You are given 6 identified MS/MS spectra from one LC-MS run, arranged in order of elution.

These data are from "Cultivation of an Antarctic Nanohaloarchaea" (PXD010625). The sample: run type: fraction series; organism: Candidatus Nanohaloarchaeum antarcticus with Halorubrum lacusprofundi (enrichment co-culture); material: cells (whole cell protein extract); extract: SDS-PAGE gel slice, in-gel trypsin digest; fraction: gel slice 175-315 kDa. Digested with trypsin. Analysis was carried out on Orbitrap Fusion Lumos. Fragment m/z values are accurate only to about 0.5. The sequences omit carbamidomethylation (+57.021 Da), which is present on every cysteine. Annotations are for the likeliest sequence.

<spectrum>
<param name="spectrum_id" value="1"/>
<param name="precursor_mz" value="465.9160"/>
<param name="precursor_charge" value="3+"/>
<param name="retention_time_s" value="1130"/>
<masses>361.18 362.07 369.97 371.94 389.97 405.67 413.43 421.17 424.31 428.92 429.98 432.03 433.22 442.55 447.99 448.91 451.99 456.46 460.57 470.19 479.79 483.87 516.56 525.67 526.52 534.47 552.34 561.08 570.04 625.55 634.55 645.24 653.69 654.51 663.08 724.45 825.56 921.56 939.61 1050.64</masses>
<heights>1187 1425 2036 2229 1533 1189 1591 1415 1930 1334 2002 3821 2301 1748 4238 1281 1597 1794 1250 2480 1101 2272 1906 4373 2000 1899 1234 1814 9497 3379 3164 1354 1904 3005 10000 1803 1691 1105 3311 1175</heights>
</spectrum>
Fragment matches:
516.56 → y4
724.45 → y6
825.56 → y7
413.43 → y7^2
939.61 → y8
534.47 → y9^2
570.04 → y10^2
634.55 → y11^2
663.08 → y12^2
442.55 → y12^3
625.55 → b12^2
432.03 → b9-H2O^2
552.34 → b11-H2O^2
Top hit: AGEAQNTAHQLKK
Conf.: firm, 99%
Alternatives: none

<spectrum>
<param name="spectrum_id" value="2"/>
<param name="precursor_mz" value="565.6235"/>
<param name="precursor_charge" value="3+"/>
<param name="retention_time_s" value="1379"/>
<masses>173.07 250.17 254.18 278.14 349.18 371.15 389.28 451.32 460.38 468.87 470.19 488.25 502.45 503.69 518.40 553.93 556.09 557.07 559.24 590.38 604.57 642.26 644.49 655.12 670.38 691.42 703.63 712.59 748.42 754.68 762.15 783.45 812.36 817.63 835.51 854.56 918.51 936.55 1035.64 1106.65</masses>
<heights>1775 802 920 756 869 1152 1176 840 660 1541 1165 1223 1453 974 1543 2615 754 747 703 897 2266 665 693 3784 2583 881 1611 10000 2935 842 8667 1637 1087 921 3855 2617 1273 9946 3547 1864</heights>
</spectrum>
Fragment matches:
590.38 → y5
691.42 → y6
748.42 → y7
835.51 → y8
936.55 → y9
468.87 → y9^2
1035.64 → y10
518.40 → y10^2
1106.65 → y11
553.93 → y11^2
604.57 → y12^2
655.12 → y13^2
712.59 → y14^2
762.15 → y15^2
812.36 → y16^2
173.07 → b2
488.25 → b5
918.51 → y9-H2O
703.63 → y14-H2O^2
254.18 → b3-H2O
470.19 → b5-H2O
642.26 → b7-H2O
Top hit: ATVDTTAVTSGTGETKR
Conf.: firm, 99%
Alternatives: none

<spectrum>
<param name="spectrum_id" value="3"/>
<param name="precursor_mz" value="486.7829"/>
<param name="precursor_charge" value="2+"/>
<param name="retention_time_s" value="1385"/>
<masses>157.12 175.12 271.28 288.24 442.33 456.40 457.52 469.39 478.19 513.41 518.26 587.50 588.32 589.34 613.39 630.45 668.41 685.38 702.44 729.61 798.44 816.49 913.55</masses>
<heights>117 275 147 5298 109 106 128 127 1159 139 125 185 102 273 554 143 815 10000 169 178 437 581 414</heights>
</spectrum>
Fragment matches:
175.12 → y1
288.24 → y2
816.49 → y8
685.38 → b7
157.12 → y1-H2O
613.39 → y6-NH3
668.41 → b7-NH3
Top hit: RSVVAGDLR
Conf.: firm, 99%
Alternatives: none

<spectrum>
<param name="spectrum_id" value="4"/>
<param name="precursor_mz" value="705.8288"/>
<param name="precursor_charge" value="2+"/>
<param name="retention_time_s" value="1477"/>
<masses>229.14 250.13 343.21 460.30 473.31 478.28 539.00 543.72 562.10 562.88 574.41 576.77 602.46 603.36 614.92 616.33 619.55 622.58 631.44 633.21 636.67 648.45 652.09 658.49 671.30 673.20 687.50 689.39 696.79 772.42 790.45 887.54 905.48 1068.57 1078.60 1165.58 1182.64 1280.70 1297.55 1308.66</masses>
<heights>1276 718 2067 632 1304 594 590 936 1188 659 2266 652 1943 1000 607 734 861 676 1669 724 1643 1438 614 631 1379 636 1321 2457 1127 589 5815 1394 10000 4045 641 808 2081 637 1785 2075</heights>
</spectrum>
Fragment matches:
473.31 → y4
574.41 → y5
689.39 → y6
790.45 → y7
905.48 → y8
1068.57 → y9
1182.64 → y10
1297.55 → y11
229.14 → b2
343.21 → b3
671.30 → y6-H2O
772.42 → y7-H2O
887.54 → y8-H2O
1165.58 → y10-NH3
1280.70 → y11-NH3
478.28 → a4
696.79 → precursor-H2O^2
Top hit: LDNYDTDTAQVR
Conf.: firm, 99%
Alternatives: none

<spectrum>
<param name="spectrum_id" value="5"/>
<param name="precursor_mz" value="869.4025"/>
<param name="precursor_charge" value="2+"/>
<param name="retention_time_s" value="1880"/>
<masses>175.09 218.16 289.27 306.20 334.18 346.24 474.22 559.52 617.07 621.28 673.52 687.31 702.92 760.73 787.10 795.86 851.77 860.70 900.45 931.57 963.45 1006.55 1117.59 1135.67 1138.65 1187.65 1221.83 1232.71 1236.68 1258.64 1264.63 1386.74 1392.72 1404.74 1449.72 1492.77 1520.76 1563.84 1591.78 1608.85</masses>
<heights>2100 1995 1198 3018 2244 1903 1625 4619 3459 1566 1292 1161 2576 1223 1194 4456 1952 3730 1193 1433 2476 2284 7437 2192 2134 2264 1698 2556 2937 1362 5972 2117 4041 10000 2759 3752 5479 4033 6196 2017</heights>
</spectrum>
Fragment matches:
218.16 → y2
289.27 → y3
346.24 → y4
474.22 → y5
931.57 → y9
1117.59 → y10
559.52 → y10^2
1232.71 → y11
617.07 → y11^2
1404.74 → y13
702.92 → y13^2
795.86 → y14^2
334.18 → b2
621.28 → b5
963.45 → b7
1135.67 → b9
1264.63 → b10
1392.72 → b11
1449.72 → b12
1520.76 → b13
1591.78 → b14
1386.74 → y13-H2O
787.10 → y14-H2O^2
306.20 → a2
1236.68 → a10
1492.77 → a13
860.70 → precursor-H2O^2
Top hit: FWGDDWRTAEQGAAK
Conf.: firm, 99%
Alternatives: none

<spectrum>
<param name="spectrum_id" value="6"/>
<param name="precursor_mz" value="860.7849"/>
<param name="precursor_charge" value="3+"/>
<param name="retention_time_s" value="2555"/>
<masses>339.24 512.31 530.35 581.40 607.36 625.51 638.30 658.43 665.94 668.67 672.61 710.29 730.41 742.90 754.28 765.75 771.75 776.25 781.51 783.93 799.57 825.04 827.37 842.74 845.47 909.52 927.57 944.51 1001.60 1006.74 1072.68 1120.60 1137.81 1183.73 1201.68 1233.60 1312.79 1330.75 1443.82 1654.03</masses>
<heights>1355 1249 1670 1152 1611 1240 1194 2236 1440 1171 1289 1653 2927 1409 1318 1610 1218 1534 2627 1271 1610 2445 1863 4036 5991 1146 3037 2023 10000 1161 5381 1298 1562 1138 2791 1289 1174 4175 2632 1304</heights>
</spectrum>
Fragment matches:
730.41 → y6
845.47 → y7
944.51 → y8
1001.60 → y9
1072.68 → y10
1201.68 → y11
1330.75 → y12
665.94 → y12^2
1443.82 → y13
1654.03 → y15
799.57 → b8
927.57 → b9
1137.81 → b11
1183.73 → y11-H2O
909.52 → b9-H2O
1120.60 → b11-NH3
512.31 → b5-H2O or y4-H2O
530.35 → b5 or y4
781.51 → b8-H2O or b15-H2O^2
Top hit: ELGETIGVQPIIEEAGVDAELLER
Conf.: good, 90%
Alternatives: none